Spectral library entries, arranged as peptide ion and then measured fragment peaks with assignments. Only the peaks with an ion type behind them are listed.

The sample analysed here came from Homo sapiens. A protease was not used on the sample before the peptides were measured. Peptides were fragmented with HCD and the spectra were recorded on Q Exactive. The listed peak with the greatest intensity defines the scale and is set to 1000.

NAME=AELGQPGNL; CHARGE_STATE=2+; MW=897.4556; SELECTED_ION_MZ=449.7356
|ProductMz|rel. int.|annotation|
|---|---|---|
|70.07|345|Imm-P|
|84.04|79|Imm-E-H2O|
|86.10|1000|Imm-L/I|
|87.06|35|Imm-N|
|101.07|69|Imm-Q|
|102.06|136|Imm-E|
|132.10|271|y1|
|155.08|93|internal PG|
|173.09|301|a2|
|201.09|499|b2|
|215.14|38|internal EL-CO|
|229.12|36|y2-NH3|
|243.13|41|internal EL|
|246.14|49|y2|
|269.12|88|internal PGN|
|283.14|170|internal GQP|
|299.17|80|internal LGQ|
|314.17|78|b3|
|383.19|53|y4-NH3|
|400.22|221|y4|
|499.25|61|b5|
|578.29|36|b6-H2O|
Probability: 98%

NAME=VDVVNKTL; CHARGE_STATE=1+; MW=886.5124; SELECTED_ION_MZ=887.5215
|ProductMz|rel. int.|annotation|
|---|---|---|
|72.08|565|Imm-V|
|84.08|477|Imm-K-NH3|
|86.10|353|Imm-L/I|
|215.10|125|b2|
|314.17|639|b3|
|413.24|302|b4|
|458.26|846|y4-NH3|
|557.33|184|y5-NH3|
|574.36|475|y5|
|655.38|680|b6|
|656.39|277|y6-NH3|
|673.42|1000|y6|
|739.40|109|b7-NH3|
|771.42|113|y7-NH3|
|869.51|401|parent-H2O|
|870.50|617|parent-NH3|
Probability: 98%

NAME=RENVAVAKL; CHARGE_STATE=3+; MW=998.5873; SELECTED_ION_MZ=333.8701
|ProductMz|rel. int.|annotation|
|---|---|---|
|72.08|1000|Imm-V|
|84.04|107|Imm-E-H2O|
|84.08|327|Imm-K-NH3|
|86.10|789|Imm-L/I|
|102.06|74|Imm-E|
|112.09|28|Imm-R-NH3|
|132.10|115|y1|
|143.12|88|internal VA-CO|
|171.11|65|internal VA|
|200.14|214|internal AK|
|215.65|28|y4^2|
|242.19|31|y2-H2O|
|260.20|248|y2|
|286.15|70|b2|
|331.23|210|y3|
|372.20|86|a3|
|400.19|701|b3|
|430.30|246|y4|
|471.27|267|a4|
|482.23|30|b4-NH3|
|499.26|450|b4|
|501.34|117|y5|
|542.30|35|a5|
|553.27|39|b5-NH3|
|570.30|87|b5|
Probability: 99%

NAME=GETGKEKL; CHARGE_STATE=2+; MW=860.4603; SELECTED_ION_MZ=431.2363
|ProductMz|rel. int.|annotation|
|---|---|---|
|74.06|168|Imm-T|
|84.05|89|Imm-E-H2O|
|84.08|319|Imm-K-NH3|
|86.10|1000|Imm-L/I|
|102.06|149|Imm-E|
|132.10|286|y1|
|159.08|759|a2|
|186.12|48|internal GK|
|187.07|677|b2|
|260.20|105|y2|
|287.17|79|internal TGK|
|288.12|60|b3|
|329.20|106|y6-H2O^2|
|338.21|562|y6^2|
|356.69|105|b7-H2O^2|
|389.24|61|y3|
|393.73|81|y7-H2O^2|
|416.21|129|internal ETGK|
|422.23|371|parent-H2O^2|
|443.26|90|internal GKEK|
|574.36|285|y5|
|602.28|80|b6|
|675.40|613|y6|
|730.37|121|b7|
Probability: 98%

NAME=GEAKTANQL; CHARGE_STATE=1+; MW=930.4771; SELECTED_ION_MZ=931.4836
|ProductMz|rel. int.|annotation|
|---|---|---|
|84.08|193|Imm-K-NH3|
|200.14|883|internal AK|
|374.20|141|y3|
|386.20|483|b4|
|415.19|186|internal TANQ|
|469.24|162|b5-H2O|
|487.25|823|b5|
|540.28|173|b6-H2O|
|546.29|178|y5|
|558.29|832|b6|
|655.31|155|b7-NH3|
|672.33|719|b7|
|674.38|491|y6|
|745.42|610|y7|
|783.36|397|b8-NH3|
|800.39|572|b8|
|913.47|193|parent-H2O|
|914.46|1000|parent-NH3|
Probability: 99%